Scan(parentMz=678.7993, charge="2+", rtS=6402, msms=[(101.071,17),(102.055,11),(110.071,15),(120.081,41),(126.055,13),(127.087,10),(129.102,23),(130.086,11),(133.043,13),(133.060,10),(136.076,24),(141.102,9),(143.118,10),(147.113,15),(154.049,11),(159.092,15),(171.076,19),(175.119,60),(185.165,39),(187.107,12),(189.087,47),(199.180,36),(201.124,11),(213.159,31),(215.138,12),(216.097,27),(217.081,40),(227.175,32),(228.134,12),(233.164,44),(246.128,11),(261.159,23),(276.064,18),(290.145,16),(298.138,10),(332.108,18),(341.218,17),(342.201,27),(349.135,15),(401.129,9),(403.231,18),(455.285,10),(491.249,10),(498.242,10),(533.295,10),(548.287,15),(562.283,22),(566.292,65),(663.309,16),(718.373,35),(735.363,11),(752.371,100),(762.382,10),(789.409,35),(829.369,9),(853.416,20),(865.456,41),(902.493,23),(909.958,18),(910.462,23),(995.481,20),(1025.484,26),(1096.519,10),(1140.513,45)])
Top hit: SEDC(+57.02)LWYLDR (prob. 0.99)
Modifications: carbamidomethylation on C4
Monoisotopic mass: 1355.5816 Da
Precursor error: +1.8 ppm
Share of listed intensity explained: 39%
Backbone bonds with an ion: 8 of 9
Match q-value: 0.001
From protein: Protein shisa-4 (Shisa4, Q8CA71)
Residues: 28-37
Species: Mus musculus
Order not shown by the fragments: S1-E2
Labelled peaks:
ion	m/z
Imm-E	102.055
Imm-C(cam)	133.043
Imm-Y	136.076
Imm-W	159.092
y1	175.119
a2	189.087
b2	217.081
y2	290.145
b3	332.108
y3	403.231
y4-H2O	548.287
y4	566.292
y5	752.371
y6	865.456
y7	1025.484
y8	1140.513

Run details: The sample under study is from Mus musculus. Experimental condition: genotype: wild type. Proteolytic enzyme: trypsin. Mass spectrometer Q Exactive Plus, fragmentation HCD.